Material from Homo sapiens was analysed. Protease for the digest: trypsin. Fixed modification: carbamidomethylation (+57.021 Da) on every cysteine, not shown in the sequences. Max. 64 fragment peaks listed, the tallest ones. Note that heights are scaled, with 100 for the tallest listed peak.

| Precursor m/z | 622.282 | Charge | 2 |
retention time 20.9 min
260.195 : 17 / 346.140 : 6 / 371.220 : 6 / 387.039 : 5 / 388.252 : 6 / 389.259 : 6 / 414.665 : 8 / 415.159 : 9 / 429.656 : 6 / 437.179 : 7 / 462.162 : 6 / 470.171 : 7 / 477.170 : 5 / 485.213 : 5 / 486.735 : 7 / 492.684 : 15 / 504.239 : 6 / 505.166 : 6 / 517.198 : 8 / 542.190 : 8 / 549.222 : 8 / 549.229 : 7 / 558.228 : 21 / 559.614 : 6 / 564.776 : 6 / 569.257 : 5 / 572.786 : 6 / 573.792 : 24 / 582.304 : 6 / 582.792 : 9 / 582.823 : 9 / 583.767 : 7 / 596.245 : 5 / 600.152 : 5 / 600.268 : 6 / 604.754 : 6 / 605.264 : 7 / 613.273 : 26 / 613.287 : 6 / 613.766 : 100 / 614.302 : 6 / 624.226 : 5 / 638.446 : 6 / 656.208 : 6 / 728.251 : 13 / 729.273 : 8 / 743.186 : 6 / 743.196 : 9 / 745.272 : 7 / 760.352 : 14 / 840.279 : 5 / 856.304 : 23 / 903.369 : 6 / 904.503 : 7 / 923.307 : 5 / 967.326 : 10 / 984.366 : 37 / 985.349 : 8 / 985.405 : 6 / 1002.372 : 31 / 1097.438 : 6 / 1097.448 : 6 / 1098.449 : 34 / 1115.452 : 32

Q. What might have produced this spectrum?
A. {"KLY[Phospho]Y[Phospho]QQLK": "99%"}

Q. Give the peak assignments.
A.
260.195: y2
388.252: y3
485.213: b3
492.684: b6++
549.229: b7++
558.228: y7++
600.152: int(LY[Phospho]Y[Phospho])
613.273: prec-H2O++
613.766: prec-NH3++
728.251: b4
743.186: int(Y[Phospho]Y[Phospho]QQ)
856.304: b5
967.326: b6-NH3
984.366: b6
985.349: y6-NH3
1002.372: y6
1097.448: b7
1098.449: y7-NH3
1115.452: y7

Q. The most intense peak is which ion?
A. The identity of the m/z 613.766 peak is prec-NH3++: the whole peptide after loss of ammonia.

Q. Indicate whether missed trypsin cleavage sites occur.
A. missed=1; after K1.